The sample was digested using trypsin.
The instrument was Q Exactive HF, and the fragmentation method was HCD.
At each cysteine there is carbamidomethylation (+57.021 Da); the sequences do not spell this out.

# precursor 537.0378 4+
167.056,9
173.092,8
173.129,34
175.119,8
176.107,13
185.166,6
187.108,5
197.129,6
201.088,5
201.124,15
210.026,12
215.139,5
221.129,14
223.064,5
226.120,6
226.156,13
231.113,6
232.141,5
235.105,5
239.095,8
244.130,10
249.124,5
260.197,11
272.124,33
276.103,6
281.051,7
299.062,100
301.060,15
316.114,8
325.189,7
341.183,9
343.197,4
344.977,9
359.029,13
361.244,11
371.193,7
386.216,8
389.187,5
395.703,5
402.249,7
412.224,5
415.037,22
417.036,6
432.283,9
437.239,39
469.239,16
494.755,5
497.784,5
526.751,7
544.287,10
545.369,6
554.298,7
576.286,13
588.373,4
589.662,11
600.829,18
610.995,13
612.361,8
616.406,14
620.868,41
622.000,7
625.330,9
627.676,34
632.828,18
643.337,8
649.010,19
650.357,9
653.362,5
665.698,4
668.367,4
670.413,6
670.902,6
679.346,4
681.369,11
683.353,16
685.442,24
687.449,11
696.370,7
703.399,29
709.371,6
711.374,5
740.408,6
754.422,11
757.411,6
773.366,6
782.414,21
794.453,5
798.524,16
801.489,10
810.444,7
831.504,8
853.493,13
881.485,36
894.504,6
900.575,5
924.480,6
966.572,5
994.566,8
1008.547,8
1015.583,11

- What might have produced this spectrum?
  #1 SLNPRDVVIVDFGRTPM[+15.9949]GR (prob. 99%)

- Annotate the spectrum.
  173.13 = a2 | 175.12 = y1 | 201.12 = b2 | 232.14 = y2 | 325.19 = internal LNP | 395.70 = y7(2+) | 412.22 = b4 | 437.24 = y8-64(2+) | 469.24 = y8(2+) | 494.76 = y9-64(2+) | 497.78 = b9(2+) | 526.75 = y9(2+) | 544.29 = y10-64(2+) | 576.29 = y10(2+) | 589.66 = b16(3+) | 600.83 = y11-64(2+) | 611.00 = y16(3+) | 632.83 = y11(2+) | 649.01 = y17(3+) | 683.35 = b6 | 754.42 = a7 | 782.41 = b7 | 853.49 = a8 | 881.49 = b8 | 966.57 = a9 | 994.57 = b9

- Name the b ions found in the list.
  b2, b4, b6, b7, b8, b9 and b16.

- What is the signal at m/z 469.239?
  That peak, m/z 469.239, is y8(2+): the last 8 residues (FGRTPMGR), charge 2+.